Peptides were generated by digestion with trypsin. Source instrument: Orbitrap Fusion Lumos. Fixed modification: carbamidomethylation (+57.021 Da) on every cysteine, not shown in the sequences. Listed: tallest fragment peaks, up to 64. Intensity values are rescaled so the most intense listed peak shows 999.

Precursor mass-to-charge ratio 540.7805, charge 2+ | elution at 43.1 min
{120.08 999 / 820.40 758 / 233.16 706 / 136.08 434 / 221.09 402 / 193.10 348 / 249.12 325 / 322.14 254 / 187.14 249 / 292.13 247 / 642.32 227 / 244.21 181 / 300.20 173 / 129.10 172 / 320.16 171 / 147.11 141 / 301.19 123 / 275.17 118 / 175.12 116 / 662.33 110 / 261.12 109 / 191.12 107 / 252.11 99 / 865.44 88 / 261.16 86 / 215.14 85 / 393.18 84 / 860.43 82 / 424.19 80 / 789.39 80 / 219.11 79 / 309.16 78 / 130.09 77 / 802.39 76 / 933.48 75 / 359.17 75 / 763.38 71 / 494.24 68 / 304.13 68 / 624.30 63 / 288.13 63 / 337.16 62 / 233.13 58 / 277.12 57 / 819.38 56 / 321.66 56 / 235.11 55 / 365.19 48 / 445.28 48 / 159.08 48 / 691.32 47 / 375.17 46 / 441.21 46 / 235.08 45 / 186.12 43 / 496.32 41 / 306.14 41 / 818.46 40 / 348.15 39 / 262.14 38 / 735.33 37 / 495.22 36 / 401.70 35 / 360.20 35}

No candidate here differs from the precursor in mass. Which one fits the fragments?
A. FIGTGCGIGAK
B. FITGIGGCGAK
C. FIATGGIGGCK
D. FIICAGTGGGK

It is A, FIGTGCGIGAK. Matches (b and y ions) = 8 for A, 6 for B, 4 for C and 6 for D.

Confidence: very strong
What each peak is: immonium F 120.08, y1-H2O 129.10, y1-NH3 130.09, y1 147.11, a2 233.16, b2 261.16, y3 275.17, y9-H2O²⁺ 401.70, y5 445.28, y7 662.33, y8 763.38, y9-H2O 802.39, y9 820.40, y10 933.48